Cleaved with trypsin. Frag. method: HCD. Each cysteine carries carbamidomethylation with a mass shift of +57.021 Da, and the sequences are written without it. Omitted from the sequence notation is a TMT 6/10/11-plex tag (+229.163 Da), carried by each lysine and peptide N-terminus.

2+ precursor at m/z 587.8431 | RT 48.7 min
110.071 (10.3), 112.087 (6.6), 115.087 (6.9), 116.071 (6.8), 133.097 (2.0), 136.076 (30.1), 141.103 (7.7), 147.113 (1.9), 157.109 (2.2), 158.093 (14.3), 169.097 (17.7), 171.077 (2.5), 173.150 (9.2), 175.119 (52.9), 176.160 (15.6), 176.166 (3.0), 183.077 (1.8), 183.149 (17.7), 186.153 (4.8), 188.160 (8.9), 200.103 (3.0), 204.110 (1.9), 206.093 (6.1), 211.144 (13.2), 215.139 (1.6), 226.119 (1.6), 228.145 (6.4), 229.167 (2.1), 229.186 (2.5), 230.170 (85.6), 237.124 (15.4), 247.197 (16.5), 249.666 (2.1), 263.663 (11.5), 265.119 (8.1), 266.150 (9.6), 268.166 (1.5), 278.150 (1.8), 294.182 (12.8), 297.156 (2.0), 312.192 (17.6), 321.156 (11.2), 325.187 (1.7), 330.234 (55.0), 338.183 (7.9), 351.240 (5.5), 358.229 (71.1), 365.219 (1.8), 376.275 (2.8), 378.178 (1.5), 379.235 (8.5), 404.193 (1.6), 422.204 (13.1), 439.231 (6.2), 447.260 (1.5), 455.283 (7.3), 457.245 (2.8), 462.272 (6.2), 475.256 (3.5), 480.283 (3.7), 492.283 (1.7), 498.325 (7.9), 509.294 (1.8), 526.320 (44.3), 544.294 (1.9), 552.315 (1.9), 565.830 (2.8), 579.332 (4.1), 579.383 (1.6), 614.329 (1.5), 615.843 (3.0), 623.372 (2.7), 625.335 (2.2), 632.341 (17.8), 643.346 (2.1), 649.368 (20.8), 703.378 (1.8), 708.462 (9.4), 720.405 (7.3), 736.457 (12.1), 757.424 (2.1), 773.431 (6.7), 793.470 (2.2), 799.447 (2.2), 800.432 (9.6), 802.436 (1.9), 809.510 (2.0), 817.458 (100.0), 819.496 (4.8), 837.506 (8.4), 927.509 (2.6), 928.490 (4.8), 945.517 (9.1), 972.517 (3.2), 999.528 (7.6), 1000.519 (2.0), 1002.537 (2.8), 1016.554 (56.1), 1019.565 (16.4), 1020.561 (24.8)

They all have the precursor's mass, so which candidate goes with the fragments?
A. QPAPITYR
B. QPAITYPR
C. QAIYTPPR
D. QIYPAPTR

The answer is A, QPAPITYR.

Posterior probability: 0.99
Matched peaks: 175.119 = y1, 338.183 = y2, 439.231 = y3, 552.315 = y4, 649.368 = y5, 325.187 = y5++, 720.405 = y6, 817.458 = y7, 358.229 = b1, 455.283 = b2, 526.320 = b3, 623.372 = b4, 736.457 = b5, 837.506 = b6, 157.109 = y1-H2O, 158.093 = y1-NH3, 321.156 = y2-NH3, 422.204 = y3-NH3, 632.341 = y5-NH3, 703.378 = y6-NH3, 799.447 = y7-H2O, 800.432 = y7-NH3, 509.294 = b3-NH3, 819.496 = b6-H2O, 330.234 = a1, 498.325 = a3, 708.462 = a5, 809.510 = a6, 579.332 = prec-NH3++, 141.103 = internal-PA-CO, 169.097 = internal-PA, 183.149 = internal-PI-CO, 211.144 = internal-PI, 215.139 = internal-IT, 237.124 = internal-TY-CO, 265.119 = internal-TY, 266.150 = internal-PAP, 294.182 = internal-PIT-H2O, 312.192 = internal-PIT, 379.235 = internal-PAPI, 475.256 = internal-PITY, 480.283 = internal-PAPIT, 643.346 = internal-PAPITY, 112.087 = immonium R-NH3, 136.076 = immonium Y, 230.170 = intact tag